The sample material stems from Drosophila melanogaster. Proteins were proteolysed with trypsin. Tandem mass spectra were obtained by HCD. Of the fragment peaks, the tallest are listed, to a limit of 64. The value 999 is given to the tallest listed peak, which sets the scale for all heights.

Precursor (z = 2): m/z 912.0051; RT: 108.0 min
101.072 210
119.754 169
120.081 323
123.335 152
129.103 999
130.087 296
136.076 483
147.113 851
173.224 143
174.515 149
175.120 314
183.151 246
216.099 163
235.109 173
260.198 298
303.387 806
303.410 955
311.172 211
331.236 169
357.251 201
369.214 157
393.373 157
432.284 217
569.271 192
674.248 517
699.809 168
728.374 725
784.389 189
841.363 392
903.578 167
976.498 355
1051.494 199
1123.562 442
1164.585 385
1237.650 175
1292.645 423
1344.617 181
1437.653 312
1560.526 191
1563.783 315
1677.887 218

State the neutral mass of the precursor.
Evaluating 2 × (m/z − 1.00728) gives 1821.996 Da.

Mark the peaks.
101.072	imm. Q
129.103	y1-H2O
130.087	y1-NH3
147.113	y1
260.198	y2
331.236	y3
432.284	y4
841.363	b7
1051.494	b9
1164.585	b10
1292.645	b11
1563.783	b14

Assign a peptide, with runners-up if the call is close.
[Gln->pyro-Glu]-QAVENC[Carbamidomethyl]RPLLQVTAIK
Probability: 99%